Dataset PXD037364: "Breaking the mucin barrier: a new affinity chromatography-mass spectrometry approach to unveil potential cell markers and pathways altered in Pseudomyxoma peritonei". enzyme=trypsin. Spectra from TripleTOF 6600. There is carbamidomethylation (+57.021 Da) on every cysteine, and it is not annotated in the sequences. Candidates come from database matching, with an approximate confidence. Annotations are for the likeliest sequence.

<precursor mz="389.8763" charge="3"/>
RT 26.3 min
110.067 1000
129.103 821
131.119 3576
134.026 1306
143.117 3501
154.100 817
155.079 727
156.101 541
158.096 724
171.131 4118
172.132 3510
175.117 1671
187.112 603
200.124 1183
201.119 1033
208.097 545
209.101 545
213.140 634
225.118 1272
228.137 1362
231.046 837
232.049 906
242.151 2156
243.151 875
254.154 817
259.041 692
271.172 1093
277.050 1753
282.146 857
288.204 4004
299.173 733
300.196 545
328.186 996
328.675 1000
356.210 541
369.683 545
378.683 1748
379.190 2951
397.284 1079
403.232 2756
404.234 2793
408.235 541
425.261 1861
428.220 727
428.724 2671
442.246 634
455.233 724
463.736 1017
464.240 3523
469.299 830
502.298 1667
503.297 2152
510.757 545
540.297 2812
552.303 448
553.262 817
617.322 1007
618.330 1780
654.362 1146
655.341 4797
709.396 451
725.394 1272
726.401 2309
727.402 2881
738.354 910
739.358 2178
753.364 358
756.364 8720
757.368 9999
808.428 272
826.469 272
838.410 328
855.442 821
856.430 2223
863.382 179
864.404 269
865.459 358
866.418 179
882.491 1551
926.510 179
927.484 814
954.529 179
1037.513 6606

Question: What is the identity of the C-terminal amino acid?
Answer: It is arginine (R).

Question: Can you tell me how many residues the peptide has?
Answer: It contains 10 residues.

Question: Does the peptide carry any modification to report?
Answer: No modifications to list.

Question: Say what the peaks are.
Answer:
y1+	175.117
b2+	242.151
y2-NH3+	271.172
y2+	288.204
internal QAV	299.173
y6-H2O++	369.683
y6++	378.683
y3-NH3+	408.235
y3+	425.261
y7++	428.220
y8-NH3++	455.233
y8++	463.736
y4+	540.297
y6-H2O+	738.354
y6+	756.364
y7-NH3+	838.410
y7+	855.442
b8-NH3+	863.382
y9-NH3+	1037.513

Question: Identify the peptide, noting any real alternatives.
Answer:
* LQAVTDDHIR [99%]

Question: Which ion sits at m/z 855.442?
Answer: The ion at m/z 855.442 is y7+, corresponding to the last 7 residues (VTDDHIR), charge 1+.

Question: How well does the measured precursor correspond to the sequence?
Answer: Theory gives m/z 389.8754; the error is then +2.3 ppm.